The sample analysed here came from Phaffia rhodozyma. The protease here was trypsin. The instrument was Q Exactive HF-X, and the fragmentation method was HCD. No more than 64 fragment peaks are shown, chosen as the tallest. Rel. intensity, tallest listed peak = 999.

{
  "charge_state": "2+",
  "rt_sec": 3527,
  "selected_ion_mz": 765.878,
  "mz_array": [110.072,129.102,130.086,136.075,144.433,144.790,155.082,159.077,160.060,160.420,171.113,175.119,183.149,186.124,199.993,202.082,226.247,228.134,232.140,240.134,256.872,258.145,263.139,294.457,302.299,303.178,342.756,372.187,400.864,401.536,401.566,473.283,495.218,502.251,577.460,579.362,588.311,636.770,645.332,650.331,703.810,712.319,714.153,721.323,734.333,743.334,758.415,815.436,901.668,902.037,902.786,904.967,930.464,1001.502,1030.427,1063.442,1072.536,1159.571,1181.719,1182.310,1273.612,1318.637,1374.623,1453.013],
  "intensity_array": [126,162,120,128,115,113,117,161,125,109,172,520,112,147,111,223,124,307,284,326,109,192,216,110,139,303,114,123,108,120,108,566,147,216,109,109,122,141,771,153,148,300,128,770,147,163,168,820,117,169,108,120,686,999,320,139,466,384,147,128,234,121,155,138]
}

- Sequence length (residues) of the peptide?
  The peptide is 17 residues long.

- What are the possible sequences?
  GSINSAADGLGDGIAGR
P(correct): 99%

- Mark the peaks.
  175.119: y1, 232.140: y2, 303.178: y3, 473.283: y5, 588.311: y6, 645.332: y7, 758.415: y8, 815.436: y9, 930.464: y10, 1001.502: y11, 1072.536: y12, 1159.571: y13, 1273.612: y14, 258.145: b3, 372.187: b4, 240.134: b3-18, 159.077: int SA, 171.113: int GL, 202.082: int NS, 228.134: int IN

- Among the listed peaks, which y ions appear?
  y1, y2, y3, y5, y6, y7, y8, y9, y10, y11, y12, y13 and y14.

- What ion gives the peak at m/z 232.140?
  Identity of m/z 232.140: y2 - the last 2 residues (GR), charge 1+.

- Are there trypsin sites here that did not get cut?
  No, none.

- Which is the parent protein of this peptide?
  Uncharacterized protein (A0A0F7SKN7), residues 43 to 59.